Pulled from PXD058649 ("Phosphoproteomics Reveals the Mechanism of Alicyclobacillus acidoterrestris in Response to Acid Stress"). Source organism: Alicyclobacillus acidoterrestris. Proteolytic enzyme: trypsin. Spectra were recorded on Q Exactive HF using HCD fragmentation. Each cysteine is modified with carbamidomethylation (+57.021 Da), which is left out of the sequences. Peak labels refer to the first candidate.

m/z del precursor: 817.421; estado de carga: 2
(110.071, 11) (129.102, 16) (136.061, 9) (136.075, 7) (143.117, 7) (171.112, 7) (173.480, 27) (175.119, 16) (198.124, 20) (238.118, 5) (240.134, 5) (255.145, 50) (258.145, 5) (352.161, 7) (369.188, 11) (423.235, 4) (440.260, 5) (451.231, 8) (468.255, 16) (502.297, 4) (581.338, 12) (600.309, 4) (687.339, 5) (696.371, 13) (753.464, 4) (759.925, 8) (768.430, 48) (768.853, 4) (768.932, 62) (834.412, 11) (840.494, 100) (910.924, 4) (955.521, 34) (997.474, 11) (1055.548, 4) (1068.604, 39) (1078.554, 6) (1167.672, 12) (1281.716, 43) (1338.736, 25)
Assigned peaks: {"y1+ +R": 175.119, "y4+ +LVD": 502.297, "y7+ +PLQ": 840.494, "y8+ +D": 955.521, "y9+ +I": 1068.604, "y10+ +V": 1167.672, "y11+ +N": 1281.716, "y12+ +G": 1338.736, "b2-H3PO4+": 198.124, "b3-H3PO4+": 255.145, "b4-H3PO4+": 369.188, "b5-H3PO4+": 468.255, "b6-H3PO4+": 581.338, "b7-H3PO4+": 696.371, "precursor-H3PO4++": 768.430, "precursor-H3PO4++ isotope": 768.932}
Potential peptides:
1) S[Phospho]KGNVIDPLQLVDR, 99%
Chemical formula: C67H117N20O25P
Monoisotopic mass: 1632.8236 Da
Intensity explained: 73%
Bonds covered: 8 of 13
Protein match: Methionine--tRNA ligase (metG, T0DPA1)
Protein positions: 305-318
Observed mass: 1632.827 Da